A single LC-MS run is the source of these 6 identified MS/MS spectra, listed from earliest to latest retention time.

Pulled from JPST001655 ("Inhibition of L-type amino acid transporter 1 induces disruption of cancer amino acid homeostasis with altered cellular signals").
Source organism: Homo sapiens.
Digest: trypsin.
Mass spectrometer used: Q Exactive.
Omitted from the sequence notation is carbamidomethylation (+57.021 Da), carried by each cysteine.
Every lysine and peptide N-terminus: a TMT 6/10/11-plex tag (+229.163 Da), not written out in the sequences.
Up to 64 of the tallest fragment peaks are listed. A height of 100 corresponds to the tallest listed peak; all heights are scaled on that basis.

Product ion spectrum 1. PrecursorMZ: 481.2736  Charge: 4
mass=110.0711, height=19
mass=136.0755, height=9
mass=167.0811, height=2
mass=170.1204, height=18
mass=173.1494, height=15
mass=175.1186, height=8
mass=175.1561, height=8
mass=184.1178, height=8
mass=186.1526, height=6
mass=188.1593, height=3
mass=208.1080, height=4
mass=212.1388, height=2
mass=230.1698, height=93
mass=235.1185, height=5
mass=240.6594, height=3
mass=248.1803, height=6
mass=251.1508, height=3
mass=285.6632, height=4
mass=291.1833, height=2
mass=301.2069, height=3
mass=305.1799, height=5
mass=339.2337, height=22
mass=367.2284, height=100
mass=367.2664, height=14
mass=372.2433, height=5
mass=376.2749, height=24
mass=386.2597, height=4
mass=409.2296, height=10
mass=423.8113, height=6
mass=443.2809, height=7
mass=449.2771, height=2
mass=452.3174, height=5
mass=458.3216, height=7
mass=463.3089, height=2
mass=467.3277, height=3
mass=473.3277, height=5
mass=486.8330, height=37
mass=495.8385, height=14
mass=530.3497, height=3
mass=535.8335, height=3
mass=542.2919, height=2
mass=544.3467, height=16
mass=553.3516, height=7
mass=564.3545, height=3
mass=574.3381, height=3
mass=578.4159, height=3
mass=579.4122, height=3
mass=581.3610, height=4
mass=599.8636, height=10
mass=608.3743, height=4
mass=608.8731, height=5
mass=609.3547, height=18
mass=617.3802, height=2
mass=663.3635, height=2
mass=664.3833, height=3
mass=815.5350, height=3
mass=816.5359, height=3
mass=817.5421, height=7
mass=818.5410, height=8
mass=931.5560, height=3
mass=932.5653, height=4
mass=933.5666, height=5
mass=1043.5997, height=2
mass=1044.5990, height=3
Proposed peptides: {"HLEQN[+0.9840]GS[+79.9663]LKK": "90%"}
Chemical formula: C73[13C]12H144N18[15N]3O26P; Protein's organism: Homo sapiens
Matched peaks: immonium H 110.0711, b1^2+ 184.1178, cleaved tag 230.1698, b2^2+ 240.6594, b3^2+ 305.1799, a1 339.2337, b1 367.2284, y2^2+ 367.2664, y1 376.2749, y3^2+ 423.8113, a2 452.3174, y4-98^2+ 458.3216, y5-98^2+ 486.8330, y6-98^2+ 544.3467, a3 581.3610, y7-98^2+ 608.3743, y7-98^2+ iso1 608.8731, b3 609.3547

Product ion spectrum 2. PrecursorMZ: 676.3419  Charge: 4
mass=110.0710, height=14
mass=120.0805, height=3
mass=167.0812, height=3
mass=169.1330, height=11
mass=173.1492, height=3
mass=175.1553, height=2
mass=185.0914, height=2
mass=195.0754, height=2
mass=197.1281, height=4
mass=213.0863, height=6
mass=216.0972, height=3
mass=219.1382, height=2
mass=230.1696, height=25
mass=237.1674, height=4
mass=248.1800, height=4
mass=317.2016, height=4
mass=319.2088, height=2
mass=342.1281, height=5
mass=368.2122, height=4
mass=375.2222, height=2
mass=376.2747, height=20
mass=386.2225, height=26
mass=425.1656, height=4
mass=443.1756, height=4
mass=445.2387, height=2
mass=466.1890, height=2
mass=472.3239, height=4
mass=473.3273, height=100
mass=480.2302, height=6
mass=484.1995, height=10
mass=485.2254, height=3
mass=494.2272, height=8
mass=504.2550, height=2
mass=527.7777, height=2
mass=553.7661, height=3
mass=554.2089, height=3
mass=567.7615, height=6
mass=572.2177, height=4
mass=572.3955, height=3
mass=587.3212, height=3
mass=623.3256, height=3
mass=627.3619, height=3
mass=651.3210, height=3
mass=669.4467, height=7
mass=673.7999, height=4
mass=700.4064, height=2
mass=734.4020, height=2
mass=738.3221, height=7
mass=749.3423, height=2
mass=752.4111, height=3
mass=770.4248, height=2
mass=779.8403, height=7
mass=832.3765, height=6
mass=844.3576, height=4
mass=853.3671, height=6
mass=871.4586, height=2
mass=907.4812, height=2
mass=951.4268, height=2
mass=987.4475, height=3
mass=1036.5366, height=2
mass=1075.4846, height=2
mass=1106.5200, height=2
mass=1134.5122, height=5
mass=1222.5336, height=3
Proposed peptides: {"SS[+79.9663]PPATHFPDETEITNPVPK": "98%"}
Chemical formula: C112[13C]8H187N26[15N]2O40P; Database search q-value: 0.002; Protein's organism: Homo sapiens
Matched peaks: immonium H 110.0710, immonium F 120.0805, int. PV-28 169.1330, int. PD-28 185.0914, int. PV 197.1281, int. PD 213.0863, int. TN 216.0972, cleaved tag 230.1696, y2^2+ 237.1674, b1 317.2016, int. PDE 342.1281, y1 376.2747, b2-98 386.2225, int. PDET 443.1756, b7-98^2+ 445.2387, b2-18 466.1890, y2 473.3273, b2 484.1995, b7-18^2+ 485.2254, b7^2+ 494.2272, int. PPATH 504.2550, b8^2+ 567.7615, int. PDETE 572.2177, y3 572.3955, int. PPATHF 651.3210, y4 669.4467, b10^2+ 673.7999, b11^2+ 738.3221, b5 749.3423, b6-98 752.4111, b12-18^2+ 779.8403, b6-18 832.3765, b13-18^2+ 844.3576, b13^2+ 853.3671, b15-18^2+ 951.4268, b7 987.4475, b8-98 1036.5366, a8 1106.5200, b8 1134.5122

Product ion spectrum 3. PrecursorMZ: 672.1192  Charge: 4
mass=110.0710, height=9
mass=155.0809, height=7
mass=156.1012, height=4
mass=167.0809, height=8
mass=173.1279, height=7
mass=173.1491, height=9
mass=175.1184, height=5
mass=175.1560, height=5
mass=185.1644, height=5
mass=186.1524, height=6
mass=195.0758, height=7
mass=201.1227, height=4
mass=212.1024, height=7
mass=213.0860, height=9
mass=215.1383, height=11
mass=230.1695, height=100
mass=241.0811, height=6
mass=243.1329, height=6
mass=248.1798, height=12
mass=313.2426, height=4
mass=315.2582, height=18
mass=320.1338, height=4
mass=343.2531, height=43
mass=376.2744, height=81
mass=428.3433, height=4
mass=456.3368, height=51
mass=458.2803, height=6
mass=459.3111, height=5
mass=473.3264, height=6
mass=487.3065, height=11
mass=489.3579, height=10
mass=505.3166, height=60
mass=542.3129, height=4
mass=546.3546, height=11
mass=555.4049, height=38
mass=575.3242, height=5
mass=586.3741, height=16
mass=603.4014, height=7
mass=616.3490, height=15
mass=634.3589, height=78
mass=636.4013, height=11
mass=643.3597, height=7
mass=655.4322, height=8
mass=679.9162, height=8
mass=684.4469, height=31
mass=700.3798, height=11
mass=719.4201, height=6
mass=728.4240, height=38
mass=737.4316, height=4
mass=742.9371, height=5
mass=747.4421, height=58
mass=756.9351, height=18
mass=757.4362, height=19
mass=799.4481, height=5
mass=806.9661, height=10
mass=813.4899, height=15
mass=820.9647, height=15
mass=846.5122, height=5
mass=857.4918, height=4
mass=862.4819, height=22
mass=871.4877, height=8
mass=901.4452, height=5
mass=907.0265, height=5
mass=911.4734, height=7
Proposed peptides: {"IIVEETKSN[+0.9840]GQT[+79.9663]VIEEK": "85%", "something else": "15%"}
Chemical formula: C106[13C]12H201N23[15N]3O41P
Matched peaks: int. IE-28 215.1383, cleaved tag 230.1695, int. IE 243.1329, a1 315.2582, b1 343.2531, y1 376.2744, a2 428.3433, b2 456.3368, int. TK 459.3111, y2-18 487.3065, y2 505.3166, b3 555.4049, y3-18 616.3490, y3 634.3589, b7^2+ 636.4013, b8^2+ 679.9162, b4 684.4469, b9-18^2+ 728.4240, b9^2+ 737.4316, y4 747.4421, b10-18^2+ 756.9351, b10-18^2+ iso1 757.4362, b5 813.4899, b11-18^2+ 820.9647, y5 846.5122, b12-98^2+ 871.4877, b12-18^2+ 911.4734

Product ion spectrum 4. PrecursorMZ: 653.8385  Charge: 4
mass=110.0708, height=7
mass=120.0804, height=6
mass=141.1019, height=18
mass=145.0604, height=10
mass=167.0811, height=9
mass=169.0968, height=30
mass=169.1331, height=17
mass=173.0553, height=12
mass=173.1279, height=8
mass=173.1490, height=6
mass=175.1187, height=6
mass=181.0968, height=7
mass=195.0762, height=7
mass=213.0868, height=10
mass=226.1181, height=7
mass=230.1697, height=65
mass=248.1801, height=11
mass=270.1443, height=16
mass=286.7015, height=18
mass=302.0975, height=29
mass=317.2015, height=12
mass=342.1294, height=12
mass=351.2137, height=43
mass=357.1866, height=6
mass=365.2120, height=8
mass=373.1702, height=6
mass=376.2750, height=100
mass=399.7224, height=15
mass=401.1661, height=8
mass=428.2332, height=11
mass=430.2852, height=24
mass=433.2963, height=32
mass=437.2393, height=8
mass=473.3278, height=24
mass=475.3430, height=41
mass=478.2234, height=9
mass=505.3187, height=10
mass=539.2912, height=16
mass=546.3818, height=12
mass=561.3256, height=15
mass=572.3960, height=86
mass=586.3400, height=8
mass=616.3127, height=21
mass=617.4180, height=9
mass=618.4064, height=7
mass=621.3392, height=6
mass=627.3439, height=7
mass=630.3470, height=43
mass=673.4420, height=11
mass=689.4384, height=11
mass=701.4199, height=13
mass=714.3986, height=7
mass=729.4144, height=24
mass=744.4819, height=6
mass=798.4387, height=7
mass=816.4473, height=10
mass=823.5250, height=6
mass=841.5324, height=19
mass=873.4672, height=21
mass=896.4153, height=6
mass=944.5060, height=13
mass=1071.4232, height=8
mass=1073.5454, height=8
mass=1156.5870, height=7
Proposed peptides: {"SLMS[+79.9663]VSGAETVNGEVPATPVK with an M+1 precursor": "95%"}
Chemical formula: C104[13C]8H190N25[15N]2O39PS; Protein's organism: Homo sapiens
Matched peaks: int. PA-28 141.1019, int. SG 145.0604, int. PA 169.0968, cleaved tag 230.1697, int. PAT 270.1443, y3^2+ 286.7015, b1 317.2015, y1 376.2750, b2 430.2852, y2 475.3430, b3 561.3256, y3 572.3960, b4-98 630.3470, y4 673.4420, b5-98 729.4144, y5 744.4819, b6-98 816.4473, y6-18 823.5250, y6 841.5324, b7-98 873.4672, b6-18 896.4153, b8-98 944.5060, b9-98 1073.5454

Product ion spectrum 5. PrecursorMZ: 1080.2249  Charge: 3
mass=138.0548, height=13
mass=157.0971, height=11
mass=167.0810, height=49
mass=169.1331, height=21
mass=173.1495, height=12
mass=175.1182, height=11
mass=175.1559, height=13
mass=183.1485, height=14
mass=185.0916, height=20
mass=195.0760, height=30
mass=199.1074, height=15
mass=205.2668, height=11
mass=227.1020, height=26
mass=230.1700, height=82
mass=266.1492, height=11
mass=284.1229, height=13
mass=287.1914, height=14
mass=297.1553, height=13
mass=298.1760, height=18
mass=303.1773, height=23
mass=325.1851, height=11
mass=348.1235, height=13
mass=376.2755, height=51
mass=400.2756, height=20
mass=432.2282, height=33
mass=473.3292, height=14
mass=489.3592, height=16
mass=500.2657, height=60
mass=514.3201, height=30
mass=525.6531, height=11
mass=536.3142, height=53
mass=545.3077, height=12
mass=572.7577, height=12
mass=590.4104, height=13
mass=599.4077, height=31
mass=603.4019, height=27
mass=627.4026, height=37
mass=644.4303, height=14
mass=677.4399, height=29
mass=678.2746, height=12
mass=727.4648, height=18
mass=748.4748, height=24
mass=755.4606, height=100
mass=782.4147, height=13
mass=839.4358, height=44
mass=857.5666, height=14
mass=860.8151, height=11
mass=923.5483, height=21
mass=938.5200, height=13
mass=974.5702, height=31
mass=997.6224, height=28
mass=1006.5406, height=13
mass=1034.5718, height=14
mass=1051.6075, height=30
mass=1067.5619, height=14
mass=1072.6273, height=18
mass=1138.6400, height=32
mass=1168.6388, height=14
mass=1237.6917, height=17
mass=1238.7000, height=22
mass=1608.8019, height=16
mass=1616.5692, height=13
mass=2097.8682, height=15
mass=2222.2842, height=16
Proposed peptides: {"GLGGLQPAQSPPLSPEDSLGAVGPAS[+79.9663]LEQR with an M+1 precursor": "99%"}
Chemical formula: C134[13C]4H227N37[15N]O49P; Protein's organism: Homo sapiens
Matched peaks: y1 175.1182, cleaved tag 230.1700, b1 287.1914, int. QPA 297.1553, int. PLS 298.1760, y2 303.1773, int. AVGP 325.1851, b2 400.2756, b4 514.3201, y4 545.3077, a5 599.4077, b5 627.4026, a6 727.4648, b6 755.4606, y7-98 782.4147, y8-98 839.4358, b8 923.5483, b9 1051.6075, b10 1138.6400

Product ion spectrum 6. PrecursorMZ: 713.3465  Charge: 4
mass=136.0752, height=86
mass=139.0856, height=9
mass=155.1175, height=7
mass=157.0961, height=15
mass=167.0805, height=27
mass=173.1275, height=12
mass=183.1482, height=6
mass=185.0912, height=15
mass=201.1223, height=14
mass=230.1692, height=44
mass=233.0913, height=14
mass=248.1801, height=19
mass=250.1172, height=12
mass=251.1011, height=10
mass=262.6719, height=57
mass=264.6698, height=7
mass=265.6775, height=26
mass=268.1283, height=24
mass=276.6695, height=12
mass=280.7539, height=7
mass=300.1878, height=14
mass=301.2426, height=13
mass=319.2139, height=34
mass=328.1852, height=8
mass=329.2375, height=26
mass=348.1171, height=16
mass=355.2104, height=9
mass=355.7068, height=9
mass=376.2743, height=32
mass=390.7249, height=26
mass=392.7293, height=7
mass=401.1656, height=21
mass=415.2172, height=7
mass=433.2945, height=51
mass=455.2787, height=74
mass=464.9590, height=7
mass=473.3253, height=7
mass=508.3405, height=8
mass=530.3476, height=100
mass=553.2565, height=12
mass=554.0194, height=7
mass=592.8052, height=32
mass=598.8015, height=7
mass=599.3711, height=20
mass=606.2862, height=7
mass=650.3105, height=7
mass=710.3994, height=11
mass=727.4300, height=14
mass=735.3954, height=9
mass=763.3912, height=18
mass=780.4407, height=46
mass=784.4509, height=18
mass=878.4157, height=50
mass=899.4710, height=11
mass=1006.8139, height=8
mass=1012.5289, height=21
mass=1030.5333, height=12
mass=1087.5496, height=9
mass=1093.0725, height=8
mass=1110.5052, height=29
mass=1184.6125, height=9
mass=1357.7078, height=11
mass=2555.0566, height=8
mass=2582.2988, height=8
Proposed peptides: {"VGS[+79.9663]PLDYSLVDLPSTNGQS[+79.9663]PGK with an M+1 precursor": "99%"}
Chemical formula: C113[13C]8H197N27[15N]2O45P2; Protein's organism: Homo sapiens
Matched peaks: immonium Y 136.0752, int. PS-28 157.0961, int. PS-18 167.0805, int. SL-28 173.1275, int. PS 185.0912, int. SL 201.1223, cleaved tag 230.1692, int. YS-18 233.0913, int. YS 251.1011, y3^2+ 265.6775, y4-98^2+ 300.1878, a1 301.2426, int. LVD 328.1852, b1 329.2375, y1 376.2743, y6-98^2+ 392.7293, int. SLVD 415.2172, y2 433.2945, b3-98 455.2787, y3 530.3476, b3 553.2565, y4-98 599.3711, b4 650.3105, y5-98 727.4300, a5 735.3954, b5 763.3912, b6-98 780.4407, y6-98 784.4509, b6 878.4157, b8-98 1030.5333, b8-18 1110.5052, b11-98 1357.7078